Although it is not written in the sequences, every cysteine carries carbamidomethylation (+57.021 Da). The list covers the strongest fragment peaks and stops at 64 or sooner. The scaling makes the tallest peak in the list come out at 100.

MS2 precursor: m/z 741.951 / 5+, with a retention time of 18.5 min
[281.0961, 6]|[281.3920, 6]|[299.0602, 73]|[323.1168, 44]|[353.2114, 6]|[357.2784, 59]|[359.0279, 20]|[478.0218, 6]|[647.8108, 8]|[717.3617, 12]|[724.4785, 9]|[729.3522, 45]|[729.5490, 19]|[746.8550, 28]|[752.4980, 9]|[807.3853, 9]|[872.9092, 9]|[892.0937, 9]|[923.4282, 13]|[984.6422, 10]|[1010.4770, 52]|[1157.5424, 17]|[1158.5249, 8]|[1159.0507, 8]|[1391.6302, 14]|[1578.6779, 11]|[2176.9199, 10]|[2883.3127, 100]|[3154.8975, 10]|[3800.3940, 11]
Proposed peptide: M[+15.9949]ADFLTKPIEEVYHFFNDPTHFSYLNEQEK, about even, 60%
Ions assigned:
647.8108  y10++
746.8550  y12++
1010.4770  y8
1157.5424  y9
1158.5249  y18++
2883.3127  y23

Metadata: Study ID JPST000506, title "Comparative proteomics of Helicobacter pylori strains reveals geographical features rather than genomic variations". The proteins had been digested by trypsin.